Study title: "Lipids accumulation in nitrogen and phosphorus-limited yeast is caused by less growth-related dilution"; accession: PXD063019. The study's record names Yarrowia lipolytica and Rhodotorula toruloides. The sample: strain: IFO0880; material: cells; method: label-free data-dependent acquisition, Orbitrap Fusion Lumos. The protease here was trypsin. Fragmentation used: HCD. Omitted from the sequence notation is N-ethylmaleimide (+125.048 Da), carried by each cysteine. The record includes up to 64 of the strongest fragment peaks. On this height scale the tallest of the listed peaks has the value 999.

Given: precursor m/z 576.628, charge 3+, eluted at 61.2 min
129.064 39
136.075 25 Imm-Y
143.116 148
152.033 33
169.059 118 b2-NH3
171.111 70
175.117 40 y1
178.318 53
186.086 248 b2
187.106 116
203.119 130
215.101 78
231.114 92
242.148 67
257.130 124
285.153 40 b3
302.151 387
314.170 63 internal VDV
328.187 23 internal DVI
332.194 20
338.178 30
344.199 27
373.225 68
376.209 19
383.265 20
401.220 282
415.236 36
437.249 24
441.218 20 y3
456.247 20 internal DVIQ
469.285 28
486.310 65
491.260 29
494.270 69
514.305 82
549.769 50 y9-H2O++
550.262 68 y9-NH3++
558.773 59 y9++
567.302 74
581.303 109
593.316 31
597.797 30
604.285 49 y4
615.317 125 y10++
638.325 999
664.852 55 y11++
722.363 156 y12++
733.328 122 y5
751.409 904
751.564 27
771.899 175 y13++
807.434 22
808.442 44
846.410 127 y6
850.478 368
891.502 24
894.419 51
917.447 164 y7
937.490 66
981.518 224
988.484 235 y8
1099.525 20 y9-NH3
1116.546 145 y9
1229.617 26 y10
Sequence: GQVDVIQAAIEYHER
Assignment confidence: 99%
Also possible: nothing close
PTMs: none | Molecular formula: C75H118N22O25 | Calculated mass: 1726.8638 Da | Explained intensity: 30% | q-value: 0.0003 | Precursor neutral mass: 1726.862 Da | Order not shown by the fragments: G1-Q2, H13-E14
Probably co-isolated: GIMVLGSGVYR, 2+, precursor 576.32. Ions: 171.111 -> b2, 302.151 -> b3, 401.220 -> b4, 437.249 -> y3, 494.270 -> y4, 514.305 -> b5, 581.303 -> y5, 638.325 -> y6, 751.409 -> y7, 850.478 -> y8, 981.518 -> y9